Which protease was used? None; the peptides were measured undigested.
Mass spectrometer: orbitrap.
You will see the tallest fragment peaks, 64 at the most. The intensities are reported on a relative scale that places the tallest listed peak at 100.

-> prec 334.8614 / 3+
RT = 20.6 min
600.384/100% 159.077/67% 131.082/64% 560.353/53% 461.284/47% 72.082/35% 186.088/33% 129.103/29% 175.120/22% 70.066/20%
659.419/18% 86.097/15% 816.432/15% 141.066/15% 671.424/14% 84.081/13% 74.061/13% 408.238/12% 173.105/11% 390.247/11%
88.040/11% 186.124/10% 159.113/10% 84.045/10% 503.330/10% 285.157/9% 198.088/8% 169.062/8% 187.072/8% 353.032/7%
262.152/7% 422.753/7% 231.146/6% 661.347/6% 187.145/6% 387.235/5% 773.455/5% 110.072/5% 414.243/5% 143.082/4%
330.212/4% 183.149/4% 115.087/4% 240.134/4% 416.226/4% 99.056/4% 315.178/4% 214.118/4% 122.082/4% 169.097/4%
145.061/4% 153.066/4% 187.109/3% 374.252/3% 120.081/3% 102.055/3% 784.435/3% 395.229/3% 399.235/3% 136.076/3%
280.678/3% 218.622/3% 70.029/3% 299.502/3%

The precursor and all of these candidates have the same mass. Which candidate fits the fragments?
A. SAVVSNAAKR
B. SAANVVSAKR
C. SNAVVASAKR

Candidate B. The counts of b and y ions that match are 4 for A, 12 for B and 4 for C.

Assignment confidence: high, 99%
Fragment ions:
Imm-V	72.08
Imm-K-NH3	84.08
internal AA-CO	115.09
a2	131.08
b2-H2O	141.07
internal AA	143.08
b2	159.08
internal VS-CO	159.11
internal VS-H2O	169.10
y1	175.12
internal AN	186.09
internal NV-CO	186.12
internal VS	187.11
internal NV	214.12
y4++	231.15
y5++	280.68
internal ANV	285.16
y6++	330.21
y3	374.25
y7++	387.24
y8-NH3++	414.24
y8++	422.75
y4	461.28
y5	560.35
y6	659.42
y7	773.46